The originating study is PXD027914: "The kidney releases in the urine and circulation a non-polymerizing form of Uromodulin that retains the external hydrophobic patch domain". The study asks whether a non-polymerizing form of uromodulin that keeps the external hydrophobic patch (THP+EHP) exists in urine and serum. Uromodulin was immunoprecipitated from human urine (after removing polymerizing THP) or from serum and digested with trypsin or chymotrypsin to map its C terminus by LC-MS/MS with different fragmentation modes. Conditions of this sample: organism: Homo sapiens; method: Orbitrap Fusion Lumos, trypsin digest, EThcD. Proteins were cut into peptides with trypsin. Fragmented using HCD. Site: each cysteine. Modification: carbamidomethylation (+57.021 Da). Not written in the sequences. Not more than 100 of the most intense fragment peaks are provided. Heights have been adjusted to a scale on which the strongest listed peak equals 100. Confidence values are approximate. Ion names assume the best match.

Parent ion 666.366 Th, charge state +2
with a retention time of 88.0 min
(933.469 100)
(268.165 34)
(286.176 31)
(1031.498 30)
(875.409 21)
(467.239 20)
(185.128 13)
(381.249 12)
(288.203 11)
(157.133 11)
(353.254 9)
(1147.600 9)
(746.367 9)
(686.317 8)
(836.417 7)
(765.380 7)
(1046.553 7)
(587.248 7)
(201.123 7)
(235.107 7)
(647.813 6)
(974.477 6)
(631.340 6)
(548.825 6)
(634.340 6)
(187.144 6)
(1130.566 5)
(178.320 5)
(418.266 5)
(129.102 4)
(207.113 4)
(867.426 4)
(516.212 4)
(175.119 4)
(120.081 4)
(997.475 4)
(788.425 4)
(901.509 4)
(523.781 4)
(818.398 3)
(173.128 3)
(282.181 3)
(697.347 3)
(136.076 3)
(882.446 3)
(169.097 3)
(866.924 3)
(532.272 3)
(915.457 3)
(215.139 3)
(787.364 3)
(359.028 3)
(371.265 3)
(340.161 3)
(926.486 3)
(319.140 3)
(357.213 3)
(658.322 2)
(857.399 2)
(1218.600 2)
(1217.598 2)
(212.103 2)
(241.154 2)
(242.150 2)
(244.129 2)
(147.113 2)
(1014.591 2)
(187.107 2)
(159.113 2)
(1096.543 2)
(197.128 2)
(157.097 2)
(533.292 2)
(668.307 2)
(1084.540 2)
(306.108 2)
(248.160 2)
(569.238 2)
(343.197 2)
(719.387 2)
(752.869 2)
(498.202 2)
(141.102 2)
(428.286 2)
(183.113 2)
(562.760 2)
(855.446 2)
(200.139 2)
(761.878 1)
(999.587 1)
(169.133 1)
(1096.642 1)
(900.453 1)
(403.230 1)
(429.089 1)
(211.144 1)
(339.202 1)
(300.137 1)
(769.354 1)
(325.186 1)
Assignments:
147.11  y1
248.16  y2
418.27  y4
533.29  y5
634.34  y6
765.38  y7
836.42  y8
933.47  y9
467.24  y9^2+
1046.55  y10
523.78  y10^2+
1147.60  y11
185.13  b2
286.18  b3
129.10  y1-18
915.46  y9-18
1130.57  y11-17
268.17  b3-18
381.25  b4-18
157.13  a2
141.10  PA-28 internal
169.10  PA internal
173.13  VT-28 internal
183.11  VT-18 internal
187.14  LT-28 internal
197.13  LT-18 internal
201.12  VT internal
211.14  LP internal
215.14  LT internal
282.18  LPA internal
300.14  PAM internal
516.21  PAMTD internal
587.25  PAMTDA internal
Assignment: ALTLPAMTDAVTK, probability 99%
Chemical formula: C58H102N14O19S
Matched intensity: 57%
Backbone bonds with an ion: 10 of 12
Neutral mass: 1330.717 Da
Residues whose order the peaks leave open: A1-L2, A10-V11